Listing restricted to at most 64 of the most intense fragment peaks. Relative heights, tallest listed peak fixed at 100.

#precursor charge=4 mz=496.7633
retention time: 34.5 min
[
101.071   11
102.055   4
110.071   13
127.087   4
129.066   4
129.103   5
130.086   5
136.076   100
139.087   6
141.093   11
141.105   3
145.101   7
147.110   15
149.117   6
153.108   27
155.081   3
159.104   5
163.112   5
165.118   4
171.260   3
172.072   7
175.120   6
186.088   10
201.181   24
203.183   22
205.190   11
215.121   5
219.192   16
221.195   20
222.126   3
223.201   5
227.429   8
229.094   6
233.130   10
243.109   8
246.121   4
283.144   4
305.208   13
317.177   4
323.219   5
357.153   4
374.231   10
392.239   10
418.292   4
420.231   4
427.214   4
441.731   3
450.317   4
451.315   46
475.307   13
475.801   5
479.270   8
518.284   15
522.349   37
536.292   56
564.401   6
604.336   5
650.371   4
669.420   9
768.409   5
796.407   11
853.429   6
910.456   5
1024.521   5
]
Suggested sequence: (itraq8)-SSGPYGGGGQYFAK(itraq8) (prob. 0.99)
PTMs: an iTRAQ 8-plex tag on the N-terminus and an iTRAQ 8-plex tag on K14
Molecular formula: C76[13C]14H134N22[15N]2O26
Precursor error: -3.6 ppm
Matched intensity: 51%
Cleavages seen: 9 of 13
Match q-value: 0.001
Order not fixed by the main ion series: P4-Y5, G8-Y11
Assignments:
[
101.071   11 = Q immonium
102.055   4 = unknown
110.071   13 = unknown
127.087   4 = int GP-CO
129.066   4 = unknown
129.103   5 = unknown
130.086   5 = unknown
136.076   100 = Y immonium
139.087   6 = unknown
141.093   11 = unknown
141.105   3 = unknown
145.101   7 = unknown
147.110   15 = unknown
149.117   6 = unknown
153.108   27 = unknown
155.081   3 = int GP
159.104   5 = unknown
163.112   5 = unknown
165.118   4 = unknown
171.260   3 = unknown
172.072   7 = int GGG
175.120   6 = unknown
186.088   10 = int GQ
201.181   24 = unknown
203.183   22 = unknown
205.190   11 = unknown
215.121   5 = unknown
219.192   16 = unknown
221.195   20 = unknown
222.126   3 = unknown
223.201   5 = unknown
227.429   8 = unknown
229.094   6 = unknown
233.130   10 = unknown
243.109   8 = unknown
246.121   4 = unknown
283.144   4 = unknown
305.208   13 = tag ion
317.177   4 = unknown
323.219   5 = unknown
357.153   4 = unknown
374.231   10 = unknown
392.239   10 = b1
418.292   4 = unknown
420.231   4 = unknown
427.214   4 = unknown
441.731   3 = unknown
450.317   4 = unknown
451.315   46 = y1
475.307   13 = unknown
475.801   5 = unknown
479.270   8 = b2
518.284   15 = b3-H2O
522.349   37 = y2
536.292   56 = b3
564.401   6 = unknown
604.336   5 = unknown
650.371   4 = unknown
669.420   9 = y3
768.409   5 = a5
796.407   11 = b5
853.429   6 = b6
910.456   5 = b7
1024.521   5 = unknown
]

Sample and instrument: This one is from Capra hircus. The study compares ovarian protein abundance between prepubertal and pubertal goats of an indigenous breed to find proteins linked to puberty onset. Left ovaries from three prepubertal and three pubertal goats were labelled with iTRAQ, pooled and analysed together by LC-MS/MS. Sample conditions: strain: Anhui white goat; material: ovary; itraq mix: prepubertal and pubertal ovaries. Peptides were generated by digestion with trypsin. For these measurements the instrument was Q Exactive HF.